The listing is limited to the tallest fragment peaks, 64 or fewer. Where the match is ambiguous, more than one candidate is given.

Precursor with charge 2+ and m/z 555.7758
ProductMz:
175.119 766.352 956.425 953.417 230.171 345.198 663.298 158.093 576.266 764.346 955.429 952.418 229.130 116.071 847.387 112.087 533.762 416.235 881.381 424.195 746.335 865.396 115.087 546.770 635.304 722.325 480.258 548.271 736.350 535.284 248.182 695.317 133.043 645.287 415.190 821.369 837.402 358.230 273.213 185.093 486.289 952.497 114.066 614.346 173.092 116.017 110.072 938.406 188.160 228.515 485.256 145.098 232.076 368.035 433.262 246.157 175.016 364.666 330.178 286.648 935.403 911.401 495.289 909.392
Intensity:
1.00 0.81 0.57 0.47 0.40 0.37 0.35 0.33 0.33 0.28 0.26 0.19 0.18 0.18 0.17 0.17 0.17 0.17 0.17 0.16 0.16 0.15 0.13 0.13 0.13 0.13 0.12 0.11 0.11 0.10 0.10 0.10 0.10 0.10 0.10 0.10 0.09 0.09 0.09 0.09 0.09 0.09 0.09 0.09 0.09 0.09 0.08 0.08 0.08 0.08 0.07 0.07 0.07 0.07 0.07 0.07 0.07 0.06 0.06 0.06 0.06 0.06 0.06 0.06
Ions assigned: 175.119 y1 +R, 246.157 y2 +A, 535.284 y5 +STT, 695.317 y6 +C(cam), 766.352 y7 +A, 345.198 b1 +(tmt)-D, 416.235 b2 +A, 576.266 b3 +C(cam), 663.298 b4 +S, 764.346 b5 +T, 865.396 b6 +T, 158.093 y1-NH3, 229.130 y2-NH3, 330.178 y3-NH3, 645.287 b4-H2O, 746.335 b5-H2O, 847.387 b6-H2O, 548.271 a3, 635.304 a4, 736.350 a5, 837.402 a6, 546.770 parent-H2O²⁺, 145.098 internal-TA-CO, 173.092 internal-TA, 232.076 internal-AC(cam), 112.087 immonium R-NH3, 133.043 immonium C(cam), 230.171 intact tag
Possible peptides:
- (tmt)-DAC(cam)STTAR (firm, 99%)
Monoisotopic mass: 1109.5338 Da
Error: +2.9 ppm
Bonds covered: 7 of 7
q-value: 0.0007
Taxon: Saccharomyces cerevisiae
Measured neutral mass: 1109.537 Da
Residues whose order the peaks leave open: none

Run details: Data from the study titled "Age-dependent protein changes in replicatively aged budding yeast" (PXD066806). Source organism: Saccharomyces cerevisiae. Experimental condition: strain: BY4743 (diploid); material: isolated nuclei. Protease: trypsin. Mass spectrometer used: Q Exactive.